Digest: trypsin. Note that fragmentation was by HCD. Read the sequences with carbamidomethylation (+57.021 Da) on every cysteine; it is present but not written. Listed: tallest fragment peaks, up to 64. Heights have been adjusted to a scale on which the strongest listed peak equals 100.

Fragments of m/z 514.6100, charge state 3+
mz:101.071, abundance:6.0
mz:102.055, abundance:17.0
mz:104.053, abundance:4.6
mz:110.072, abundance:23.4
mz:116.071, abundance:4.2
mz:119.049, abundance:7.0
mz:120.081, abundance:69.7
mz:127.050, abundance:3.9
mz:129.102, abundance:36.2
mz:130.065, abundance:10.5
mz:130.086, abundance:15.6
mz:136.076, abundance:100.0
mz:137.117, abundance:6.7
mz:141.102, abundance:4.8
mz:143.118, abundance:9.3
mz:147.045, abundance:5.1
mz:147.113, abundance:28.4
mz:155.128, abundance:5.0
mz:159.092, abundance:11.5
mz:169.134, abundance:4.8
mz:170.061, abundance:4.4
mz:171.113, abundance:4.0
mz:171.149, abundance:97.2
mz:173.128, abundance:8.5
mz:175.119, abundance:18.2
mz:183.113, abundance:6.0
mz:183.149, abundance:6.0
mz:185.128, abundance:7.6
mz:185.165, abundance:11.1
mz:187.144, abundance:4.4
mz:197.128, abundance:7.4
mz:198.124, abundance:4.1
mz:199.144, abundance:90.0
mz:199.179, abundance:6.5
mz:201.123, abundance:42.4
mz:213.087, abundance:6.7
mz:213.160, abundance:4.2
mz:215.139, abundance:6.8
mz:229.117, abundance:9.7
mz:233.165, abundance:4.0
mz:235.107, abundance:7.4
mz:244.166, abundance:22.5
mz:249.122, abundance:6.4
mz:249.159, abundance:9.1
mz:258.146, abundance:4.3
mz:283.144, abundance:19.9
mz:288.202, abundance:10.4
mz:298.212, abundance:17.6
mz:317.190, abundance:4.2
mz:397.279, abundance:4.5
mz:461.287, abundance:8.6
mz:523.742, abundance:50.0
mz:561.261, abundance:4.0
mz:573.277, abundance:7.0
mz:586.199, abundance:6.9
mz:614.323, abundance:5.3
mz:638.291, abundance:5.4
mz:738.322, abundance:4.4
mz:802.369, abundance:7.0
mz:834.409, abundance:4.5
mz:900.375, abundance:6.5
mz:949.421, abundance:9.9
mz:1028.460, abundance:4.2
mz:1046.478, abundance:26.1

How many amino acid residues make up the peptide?
13 residues in total.

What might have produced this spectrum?
VVVVVPN(deam)EEDWKK (99%)

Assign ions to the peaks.
147.113: y1+, 461.287: y3+, 949.421: y7+, 1046.478: y8+, 523.742: y8++, 573.277: y9++, 199.144: b2+, 298.212: b3+, 397.279: b4+, 129.102: y1-H2O+, 130.086: y1-NH3+, 1028.460: y8-H2O+, 171.149: a2+, 586.199: internal PN(deam)EED, 102.055: E immonium, 159.092: W immonium

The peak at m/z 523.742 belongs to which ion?
m/z 523.742 is identified as y8++, representing the last 8 residues (PNEEDWKK), charge 2+.

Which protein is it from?
Heterogeneous nuclear ribonucleoprotein U-like protein 2 (HNRNPUL2, Q1KMD3), residues 559 to 571.